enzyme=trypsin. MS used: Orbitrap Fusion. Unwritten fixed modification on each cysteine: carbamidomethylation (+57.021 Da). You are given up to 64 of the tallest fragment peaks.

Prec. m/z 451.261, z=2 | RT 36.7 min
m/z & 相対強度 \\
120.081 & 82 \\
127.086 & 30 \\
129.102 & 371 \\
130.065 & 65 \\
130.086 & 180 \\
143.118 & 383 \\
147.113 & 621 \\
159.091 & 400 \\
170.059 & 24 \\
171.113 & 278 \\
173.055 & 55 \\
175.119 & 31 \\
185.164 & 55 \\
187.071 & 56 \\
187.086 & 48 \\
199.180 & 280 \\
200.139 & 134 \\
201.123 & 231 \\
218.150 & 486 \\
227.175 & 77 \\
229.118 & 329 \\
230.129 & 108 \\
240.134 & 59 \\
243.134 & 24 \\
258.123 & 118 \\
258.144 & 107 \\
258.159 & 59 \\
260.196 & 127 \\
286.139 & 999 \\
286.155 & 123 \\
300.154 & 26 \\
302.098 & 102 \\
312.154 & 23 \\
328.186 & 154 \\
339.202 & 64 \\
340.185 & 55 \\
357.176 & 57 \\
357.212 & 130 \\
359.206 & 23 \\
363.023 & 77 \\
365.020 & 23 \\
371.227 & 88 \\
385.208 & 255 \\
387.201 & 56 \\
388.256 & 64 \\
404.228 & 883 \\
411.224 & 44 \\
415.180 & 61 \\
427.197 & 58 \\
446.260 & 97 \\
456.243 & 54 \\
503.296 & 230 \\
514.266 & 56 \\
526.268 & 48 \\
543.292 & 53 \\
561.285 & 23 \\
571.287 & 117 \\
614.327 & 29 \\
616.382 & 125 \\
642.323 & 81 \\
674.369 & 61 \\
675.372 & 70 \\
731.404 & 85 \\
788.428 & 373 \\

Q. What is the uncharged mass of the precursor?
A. A neutral mass of 900.507 Da follows from (m/z − 1.00728) × 2.

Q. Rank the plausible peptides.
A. LGDLVWAK
Match probability: 0.99

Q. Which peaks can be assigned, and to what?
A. {"b3": 286.139, "y3": 404.228, "y1": 147.113, "y2": 218.150, "imm(W)": 159.091, "a2": 143.118, "y7": 788.428, "y1-H2O": 129.102, "int DL": 229.118, "b2": 171.113, "int GDLV": 385.208, "y2-NH3": 201.123, "y4": 503.296, "y1-NH3": 130.086, "int DLV": 328.186, "y2-H2O": 200.139, "y5": 616.382, "int VW": 286.155, "int WA": 258.123, "int WA-CO": 230.129, "a3": 258.144, "y6": 731.404, "int VW-CO": 258.159, "y3-NH3": 387.201, "int DLVW": 514.266, "int GD": 173.055}

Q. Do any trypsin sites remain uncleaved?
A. None.

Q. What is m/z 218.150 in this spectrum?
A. Identity of m/z 218.150: y2 - the last 2 residues (AK), charge 1+.

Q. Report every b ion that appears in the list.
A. b2 and b3.

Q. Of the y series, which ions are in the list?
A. y1, y2, y3, y4, y5, y6 and y7.